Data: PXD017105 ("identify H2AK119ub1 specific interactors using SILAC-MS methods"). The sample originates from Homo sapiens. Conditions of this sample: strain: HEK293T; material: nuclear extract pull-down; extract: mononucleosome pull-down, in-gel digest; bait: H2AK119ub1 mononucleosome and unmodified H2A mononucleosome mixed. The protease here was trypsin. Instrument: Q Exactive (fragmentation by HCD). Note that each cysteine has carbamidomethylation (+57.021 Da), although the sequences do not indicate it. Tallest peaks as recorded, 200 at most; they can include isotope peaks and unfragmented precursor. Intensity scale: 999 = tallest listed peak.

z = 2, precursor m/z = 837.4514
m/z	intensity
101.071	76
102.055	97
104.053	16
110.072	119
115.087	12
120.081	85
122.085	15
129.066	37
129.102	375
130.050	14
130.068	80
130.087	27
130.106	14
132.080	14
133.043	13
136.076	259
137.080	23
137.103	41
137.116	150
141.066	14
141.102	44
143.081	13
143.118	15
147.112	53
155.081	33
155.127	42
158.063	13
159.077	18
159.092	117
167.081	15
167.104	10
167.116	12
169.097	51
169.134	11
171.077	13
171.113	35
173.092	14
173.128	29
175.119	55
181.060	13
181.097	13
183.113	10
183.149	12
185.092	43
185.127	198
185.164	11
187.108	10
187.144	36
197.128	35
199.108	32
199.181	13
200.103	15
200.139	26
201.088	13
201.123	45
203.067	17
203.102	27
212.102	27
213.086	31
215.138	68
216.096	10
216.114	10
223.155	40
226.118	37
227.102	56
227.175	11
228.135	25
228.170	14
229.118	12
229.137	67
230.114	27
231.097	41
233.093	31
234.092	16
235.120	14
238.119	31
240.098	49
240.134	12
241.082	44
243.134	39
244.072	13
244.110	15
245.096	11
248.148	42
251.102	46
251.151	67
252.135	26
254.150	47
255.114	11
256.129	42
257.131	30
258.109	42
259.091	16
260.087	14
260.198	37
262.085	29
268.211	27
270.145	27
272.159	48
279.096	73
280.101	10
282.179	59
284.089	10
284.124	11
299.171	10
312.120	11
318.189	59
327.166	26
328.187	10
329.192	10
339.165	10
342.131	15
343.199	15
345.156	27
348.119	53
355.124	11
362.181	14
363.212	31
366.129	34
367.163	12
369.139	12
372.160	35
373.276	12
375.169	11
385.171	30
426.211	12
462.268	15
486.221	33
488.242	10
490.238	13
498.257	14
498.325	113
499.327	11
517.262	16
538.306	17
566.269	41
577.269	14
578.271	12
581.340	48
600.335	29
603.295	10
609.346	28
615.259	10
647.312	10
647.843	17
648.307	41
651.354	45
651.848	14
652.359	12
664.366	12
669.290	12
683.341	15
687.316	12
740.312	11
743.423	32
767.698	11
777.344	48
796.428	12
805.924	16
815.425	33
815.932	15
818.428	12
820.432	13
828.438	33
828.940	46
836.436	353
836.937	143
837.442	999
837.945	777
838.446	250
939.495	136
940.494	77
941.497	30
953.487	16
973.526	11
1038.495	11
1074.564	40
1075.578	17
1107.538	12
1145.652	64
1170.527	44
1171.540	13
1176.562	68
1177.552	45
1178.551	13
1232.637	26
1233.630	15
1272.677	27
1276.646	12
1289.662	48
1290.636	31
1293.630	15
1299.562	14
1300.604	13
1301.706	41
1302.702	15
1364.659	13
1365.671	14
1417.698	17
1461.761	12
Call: IGTLGSATTELLSGSTR(+10)
Estimated probability: 0.90
Modifications: a heavy SILAC label on R17
Chemical formula: C63[13C]6H122N16[15N]4O27
Precursor error: +0.7 ppm
Matched intensity: 9%
Cleavages seen: 10 of 16
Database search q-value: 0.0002
Precursor neutral mass: 1672.888 Da
Peak assignments: 102.055 (immonium E) | 143.118 (a2) | 167.116 (y1-H2O) | 171.113 (b2) | 185.127 (y1) | 254.150 (b3-H2O) | 272.159 (b3) | 517.262 (y5) | 600.335 (b7) | 743.423 (y7) | 828.438 (p-H2O++) | 828.940 (p-NH3++) | 973.526 (y9) | 1074.564 (y10) | 1232.637 (y12) | 1233.630 (y12 13C) | 1289.662 (y13) | 1301.706 (b14) | 1302.702 (b14 13C)